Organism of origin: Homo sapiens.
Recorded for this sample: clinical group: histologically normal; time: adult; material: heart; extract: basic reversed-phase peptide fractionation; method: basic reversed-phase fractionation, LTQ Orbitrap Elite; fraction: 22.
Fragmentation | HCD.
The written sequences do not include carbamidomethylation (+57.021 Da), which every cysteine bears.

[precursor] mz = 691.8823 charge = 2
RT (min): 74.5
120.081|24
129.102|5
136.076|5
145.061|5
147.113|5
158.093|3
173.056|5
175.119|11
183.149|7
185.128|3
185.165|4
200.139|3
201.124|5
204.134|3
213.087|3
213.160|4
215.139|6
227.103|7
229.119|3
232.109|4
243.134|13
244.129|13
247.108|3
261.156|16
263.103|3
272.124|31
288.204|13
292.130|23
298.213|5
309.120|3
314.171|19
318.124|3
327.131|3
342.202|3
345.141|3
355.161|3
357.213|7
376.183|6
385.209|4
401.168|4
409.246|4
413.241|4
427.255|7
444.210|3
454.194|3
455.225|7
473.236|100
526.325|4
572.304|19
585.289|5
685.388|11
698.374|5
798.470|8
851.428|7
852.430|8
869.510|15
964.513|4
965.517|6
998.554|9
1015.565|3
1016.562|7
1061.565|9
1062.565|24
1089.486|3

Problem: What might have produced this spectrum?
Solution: N[Deamidated]GVIEALLVPDGGK
Confidence: 99%

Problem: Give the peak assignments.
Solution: [(147.11, "y(1)"), (204.13, "y(2)"), (261.16, "y(3)"), (376.18, "y(4)"), (473.24, "y(5)"), (572.30, "y(6)"), (685.39, "y(7)"), (798.47, "y(8)"), (869.51, "y(9)"), (998.55, "y(10)"), (173.06, "b(2)"), (272.12, "b(3)"), (385.21, "b(4)"), (585.29, "b(6)"), (698.37, "b(7)"), (129.10, "y(1)-18"), (455.23, "y(5)-18"), (145.06, "a(2)"), (244.13, "a(3)"), (357.21, "a(4)"), (185.13, "int(AL)"), (185.17, "int(VI-28)"), (213.09, "int(PD)"), (213.16, "int(VI)"), (215.14, "int(IE-28)"), (243.13, "int(IE)"), (298.21, "int(ALL)"), (314.17, "int(IEA)"), (327.13, "int(PDGG)"), (342.20, "int(VIE)"), (413.24, "int(VIEA)"), (427.26, "int(IEAL)")]

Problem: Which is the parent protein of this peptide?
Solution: Dihydrolipoyllysine-residue succinyltransferase component of 2-oxoglutarate dehydrogenase complex, mitochondrial (DLST, P36957), residues 120 to 133.

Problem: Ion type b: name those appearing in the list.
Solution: b2, b3, b4, b6 and b7.

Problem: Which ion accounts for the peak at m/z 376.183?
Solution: m/z 376.183 is due to y(4), that is, the last 4 residues (DGGK), charge 1+.

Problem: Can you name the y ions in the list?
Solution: y1, y2, y3, y4, y5, y6, y7, y8, y9 and y10.